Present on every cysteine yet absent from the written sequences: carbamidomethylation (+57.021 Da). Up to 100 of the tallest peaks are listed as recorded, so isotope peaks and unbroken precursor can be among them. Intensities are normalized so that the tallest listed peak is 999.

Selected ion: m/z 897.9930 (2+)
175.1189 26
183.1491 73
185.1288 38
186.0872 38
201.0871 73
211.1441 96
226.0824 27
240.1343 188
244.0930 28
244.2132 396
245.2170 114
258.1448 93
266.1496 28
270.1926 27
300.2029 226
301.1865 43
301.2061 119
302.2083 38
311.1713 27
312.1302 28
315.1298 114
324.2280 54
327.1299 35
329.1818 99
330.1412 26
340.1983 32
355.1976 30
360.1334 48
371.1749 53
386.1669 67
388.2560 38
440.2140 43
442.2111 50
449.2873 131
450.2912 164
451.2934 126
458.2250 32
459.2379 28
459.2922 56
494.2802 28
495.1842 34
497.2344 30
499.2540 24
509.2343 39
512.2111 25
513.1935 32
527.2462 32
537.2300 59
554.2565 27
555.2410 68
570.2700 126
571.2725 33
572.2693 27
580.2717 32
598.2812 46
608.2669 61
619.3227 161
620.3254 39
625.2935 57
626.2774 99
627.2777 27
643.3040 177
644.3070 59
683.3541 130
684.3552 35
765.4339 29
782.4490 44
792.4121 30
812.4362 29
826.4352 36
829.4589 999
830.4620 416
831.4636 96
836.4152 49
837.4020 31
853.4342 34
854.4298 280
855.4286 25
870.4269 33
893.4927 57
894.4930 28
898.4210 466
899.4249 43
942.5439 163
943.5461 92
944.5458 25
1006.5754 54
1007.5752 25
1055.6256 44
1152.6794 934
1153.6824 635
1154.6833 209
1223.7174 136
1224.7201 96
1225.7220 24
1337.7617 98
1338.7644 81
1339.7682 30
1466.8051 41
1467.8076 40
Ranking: {"GSIAENAPIIPICAQLK": "high"}
Mods: only the fixed ones
Chemical formula: C79H135N21O24S
Matched intensity: 67%
Cleavages seen: 11 of 16
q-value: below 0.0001
Source protein: protein-synthesizing GTPase (EHI_132880, C4MAU7)
Location: 217-233
Assignments: y3 (388.2560), y4 (459.2922), y5 (619.3227), y7 (829.4589), y8 (942.5439), y9 (1055.6256), y10 (1152.6794), y11 (1223.7174), y12 (1337.7617), y13 (1466.8051), b3 (258.1448), b4 (329.1818), b5 (458.2250), b7 (643.3040), b9 (853.4342), y7-NH3 (812.4362), b3-H2O (240.1343), b4-H2O (311.1713), b5-H2O (440.2140), b6-H2O (554.2565), b6-NH3 (555.2410), b7-H2O (625.2935), b7-NH3 (626.2774), b9-NH3 (836.4152), a4 (301.1865), int. PI-CO (183.1491), int. IA (185.1288), int. NA (186.0872), int. AE (201.0871), int. PI (211.1441), int. EN-H2O (226.0824), int. EN (244.0930), int. AEN (315.1298), int. PII (324.2280), int. CAQ (360.1334), int. PIC (371.1749), int. AENA (386.1669), int. PICA (442.2111), int. PICAQ (570.2700), int. PICAQL (683.3541), int. PICAQ M+1 (571.2725), y5 M+1 (620.3254), b7-NH3 M+1 (627.2777), b7 M+1 (644.3070), int. PICAQL M+1 (684.3552), y7 M+1 (830.4620), y7 M+2 (831.4636), y8 M+1 (943.5461), y8 M+2 (944.5458), y10 M+1 (1153.6824), y10 M+2 (1154.6833), y11 M+1 (1224.7201), y11 M+2 (1225.7220), y12 M+1 (1338.7644), y12 M+2 (1339.7682), y13 M+1 (1467.8076)

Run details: Taxon: Entamoeba histolytica HM-1:IMSS. Sample conditions: strain: HM-1:IMSS; material: trophozoites; genotype: empty vector (pEhEx-HA mock); treatment: DSP crosslinking; medium: BIS medium; extract: anti-HA co-immunoprecipitation eluate. Protease used: trypsin. Data were collected on Orbitrap Fusion Lumos.